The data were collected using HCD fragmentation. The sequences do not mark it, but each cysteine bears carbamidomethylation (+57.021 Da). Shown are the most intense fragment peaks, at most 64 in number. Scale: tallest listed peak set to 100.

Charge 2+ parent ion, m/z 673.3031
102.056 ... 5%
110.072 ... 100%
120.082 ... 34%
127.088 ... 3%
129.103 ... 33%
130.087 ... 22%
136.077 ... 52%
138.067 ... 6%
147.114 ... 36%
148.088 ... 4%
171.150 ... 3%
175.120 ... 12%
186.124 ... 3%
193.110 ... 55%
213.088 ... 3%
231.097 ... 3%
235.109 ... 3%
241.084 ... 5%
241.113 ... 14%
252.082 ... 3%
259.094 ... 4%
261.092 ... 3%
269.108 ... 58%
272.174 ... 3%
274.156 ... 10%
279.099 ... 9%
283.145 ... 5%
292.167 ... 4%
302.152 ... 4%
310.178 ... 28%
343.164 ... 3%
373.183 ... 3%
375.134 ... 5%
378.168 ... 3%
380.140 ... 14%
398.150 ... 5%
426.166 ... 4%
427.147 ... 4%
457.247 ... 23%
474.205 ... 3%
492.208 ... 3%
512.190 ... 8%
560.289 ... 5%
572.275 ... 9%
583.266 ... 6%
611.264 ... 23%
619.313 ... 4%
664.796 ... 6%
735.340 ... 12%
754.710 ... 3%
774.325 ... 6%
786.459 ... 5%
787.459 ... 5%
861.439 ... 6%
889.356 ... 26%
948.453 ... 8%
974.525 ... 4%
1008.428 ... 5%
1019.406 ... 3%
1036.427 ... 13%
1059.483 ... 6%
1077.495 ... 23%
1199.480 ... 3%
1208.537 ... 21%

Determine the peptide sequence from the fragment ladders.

Precursor record: m/z 673.3031 | charge 2+ | neutral mass 1344.592 Da.

y-ion series, C-terminus onward, starting at 19.018 (water plus a proton):
y1 147.114: +128.096 = K
y2 310.178: +163.064 = Y
y3 457.247: +147.069 = F
y4 572.275: +115.028 = D
y5 735.340: +163.065 = Y
y7 948.453: +213.113 = a gap (could be G + R, or N + V, in either order)
y8 1077.495: +129.042 = E
y9 1208.537: +131.042 = M
From the last y ion to the intact peptide (MH+): 137.06 = H

Start at 1.007 (a proton) and follow the b series from the N-terminus:
b2 269.108: +268.101 = a gap (could be H + M, in either order)
b3 398.150: +129.042 = E
b4 512.190: +114.040 = N
b5 611.264: +99.074 = V
b6 774.325: +163.061 = Y
b7 889.356: +115.031 = D
b8 1036.427: +147.071 = F
b9 1199.480: +163.053 = Y
What is left from the last b ion to MH+ less water: 128.11 = K

Calculated mass 1344.581 Da; matched peptide HMENVYDFYK.

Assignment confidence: 99%
Assigned peaks: 110.072 [imm(H)]; 269.108 [b2]; 136.077 [imm(Y)]; 147.114 [y1]; 120.082 [imm(F)]; 129.103 [y1-H2O]; 310.178 [y2]; 889.356 [b7]; 1077.495 [y8]; 457.247 [y3]; 611.264 [b5]; 130.087 [y1-NH3]; 1208.537 [y9]; 380.140 [b3-H2O]; 241.113 [a2]; 1036.427 [b8]; 735.340 [y5]; 572.275 [y4]; 279.099 [int(YD)]; 948.453 [y7]; 512.190 [b4]; 583.266 [a5]; 774.325 [b6]; 1059.483 [y8-H2O]; 398.150 [b3]; 102.056 [imm(E)]; 375.134 [int(MEN)]; 1008.428 [a8]; 292.167 [y2-H2O]; 426.166 [int(YDF)]; 1199.480 [b9]; 492.208 [int(NVYD)]; 261.092 [int(ME)]; 474.205 [int(MENV)]; 1019.406 [b8-NH3]; 343.164 [int(ENV)]; 378.168 [int(VYD)]